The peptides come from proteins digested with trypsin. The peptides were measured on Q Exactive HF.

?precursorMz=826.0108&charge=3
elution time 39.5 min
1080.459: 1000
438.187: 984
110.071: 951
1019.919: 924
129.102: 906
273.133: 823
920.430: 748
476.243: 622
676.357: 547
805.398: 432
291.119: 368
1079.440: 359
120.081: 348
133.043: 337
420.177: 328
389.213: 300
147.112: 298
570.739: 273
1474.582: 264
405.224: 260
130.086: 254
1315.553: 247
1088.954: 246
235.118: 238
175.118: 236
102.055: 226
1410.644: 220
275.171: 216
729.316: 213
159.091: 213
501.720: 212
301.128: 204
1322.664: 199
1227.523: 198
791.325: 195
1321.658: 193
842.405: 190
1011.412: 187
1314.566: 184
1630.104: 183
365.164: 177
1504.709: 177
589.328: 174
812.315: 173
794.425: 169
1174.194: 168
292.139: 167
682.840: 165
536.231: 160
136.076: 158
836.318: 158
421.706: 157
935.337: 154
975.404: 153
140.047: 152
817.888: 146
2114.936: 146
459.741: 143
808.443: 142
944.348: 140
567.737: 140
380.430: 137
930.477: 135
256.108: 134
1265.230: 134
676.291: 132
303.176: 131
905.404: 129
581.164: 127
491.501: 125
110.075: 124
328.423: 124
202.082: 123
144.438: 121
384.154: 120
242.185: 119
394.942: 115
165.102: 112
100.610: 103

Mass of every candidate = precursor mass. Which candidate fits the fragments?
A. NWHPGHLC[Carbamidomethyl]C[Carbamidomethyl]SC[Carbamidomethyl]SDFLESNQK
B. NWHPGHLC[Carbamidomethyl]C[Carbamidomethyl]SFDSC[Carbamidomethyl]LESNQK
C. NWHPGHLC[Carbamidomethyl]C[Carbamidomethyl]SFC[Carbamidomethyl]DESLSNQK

Answer: C
Matched b and y ions by option: 15 for A, 16 for B and 22 for C.

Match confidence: 0.99
Ion assignments:
147.112,y1
275.171,y2
389.213,y3
476.243,y4
589.328,y5
676.357,y6
805.398,y7
920.430,y8
1080.459,y9
1227.523,y10
1314.566,y11
1474.582,y12
1019.919,y17(2+)
301.128,b2
438.187,b3
729.316,b6
365.164,b6(2+)
842.405,b7
421.706,b7(2+)
501.720,b8(2+)
836.318,b13(2+)
944.348,b15(2+)
129.102,y1-H2O
130.086,y1-NH3
1011.412,y17-NH3(2+)
1079.440,y18-H2O(2+)
420.177,b3-H2O
935.337,b15-H2O(2+)
273.133,a2
202.082,internal SN
235.118,internal HP
292.139,internal HPG
405.224,internal PGHL
102.055,Imm-E
110.071,Imm-H
120.081,Imm-F
133.043,Imm-C(cam)
159.091,Imm-W